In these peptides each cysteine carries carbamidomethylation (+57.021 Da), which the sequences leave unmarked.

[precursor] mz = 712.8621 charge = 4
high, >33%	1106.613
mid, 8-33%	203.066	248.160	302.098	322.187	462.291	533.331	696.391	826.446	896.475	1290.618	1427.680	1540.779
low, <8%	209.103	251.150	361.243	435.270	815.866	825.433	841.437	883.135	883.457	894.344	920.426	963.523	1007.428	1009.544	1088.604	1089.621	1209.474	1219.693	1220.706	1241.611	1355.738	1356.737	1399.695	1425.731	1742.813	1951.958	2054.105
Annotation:
248.160  y2 +TK
361.243  y3 +L
462.291  y4 +T
533.331  y5 +A
696.391  y6 +Y
825.433  y7 +E
896.475  y8 +A
1009.544  y9 +I
1106.613  y10 +P
1219.693  y11 +L
1356.737  y12 +H
2054.105  y19
203.066  b2 +SD
1209.474  b11
1742.813  b16
920.426  b17++ +P
1088.604  y10-H2O
209.103  internal-AH
251.150  internal-HL
302.098  internal-DN[Deamidated]A
322.187  internal-IAH
435.270  internal-IAHL
1220.706  y11 13C
First choice: SDN[Deamidated]ADYKEGDLVIAHLPIAEYATLTK
Est. probability: 85%
PTMs: deamidation on N3
Matched intensity: 73%
Backbone bonds with an ion: 14 of 25
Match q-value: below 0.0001
From protein: Dehydrogenase FUB6 (SMACR_05844, A0A8S8ZIN7)
Position in protein: 89-114
Residues the ladder does not order: S1-D2, N3-K7, E8-L11, V12-A14, T25-K26

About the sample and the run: The sample derives from Sordaria macrospora. Recorded for this sample: strain: R19027 (wild type); genotype: wild type; genome: PRJNA391581; material: mycelium; time: 7 days; medium: BMM liquid medium; method: trypsin digestion, pH 8. Proteins were proteolysed with trypsin.